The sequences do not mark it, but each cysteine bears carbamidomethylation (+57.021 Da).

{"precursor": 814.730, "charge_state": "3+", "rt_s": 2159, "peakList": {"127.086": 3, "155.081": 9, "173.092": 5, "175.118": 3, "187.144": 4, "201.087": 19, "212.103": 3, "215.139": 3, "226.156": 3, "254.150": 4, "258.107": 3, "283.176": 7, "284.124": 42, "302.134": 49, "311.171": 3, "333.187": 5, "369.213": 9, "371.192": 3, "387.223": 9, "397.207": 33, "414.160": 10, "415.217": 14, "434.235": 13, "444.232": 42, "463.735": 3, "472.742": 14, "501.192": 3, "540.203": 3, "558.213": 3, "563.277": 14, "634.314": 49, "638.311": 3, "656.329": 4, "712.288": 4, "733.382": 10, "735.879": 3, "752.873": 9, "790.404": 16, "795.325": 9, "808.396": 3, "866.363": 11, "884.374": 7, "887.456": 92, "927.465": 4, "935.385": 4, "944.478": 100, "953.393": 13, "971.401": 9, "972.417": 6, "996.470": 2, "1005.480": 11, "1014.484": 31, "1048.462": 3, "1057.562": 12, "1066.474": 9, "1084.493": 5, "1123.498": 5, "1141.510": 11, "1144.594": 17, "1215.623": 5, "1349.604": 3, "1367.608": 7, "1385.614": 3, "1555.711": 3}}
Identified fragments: internal PG-CO (127.086); internal PG (155.081); a2 (173.092); y1 (175.118); internal TL-CO (187.144); b2 (201.087); internal GPG (212.103); internal TL (215.139); internal PGV (254.150); b3-H2O (284.124); b3 (302.134); internal GPGV (311.171); y3 (333.187); internal TLPG (369.213); a4 (387.223); b4-H2O (397.207); internal PGSGD (414.160); b4 (415.217); y4 (434.235); y9^2+ (444.232); y10-H2O^2+ (463.735); y10^2+ (472.742); internal PGSGDS (501.192); y5 (563.277); y6 (634.314); b7-H2O (638.311); b7 (656.329); y7 (733.382); y16^2+ (735.879); y8 (790.404); y9 (887.456); y10 (944.478); b11 (972.417); y23-H2O^2+ (1005.480); y23^2+ (1014.484); y11 (1057.562); y12 (1144.594); y13 (1215.623); b16-H2O (1367.608); b16 (1385.614); b18 (1555.711)
Best hit: AETLPGSGDSGPGTASLGPGVAETGTR
Confidence: confident, 99%
Theoretical neutral mass: 2441.1670 Da | Explained intensity: 84% | Bond coverage: 17 of 26 | Protein match: Scaffold attachment factor B2 (SAFB2, Q14151) | Location: 2-28 | Organism: Homo sapiens

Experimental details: Organism(s): Homo sapiens. enzyme=trypsin. Spectra were acquired by HCD fragmentation.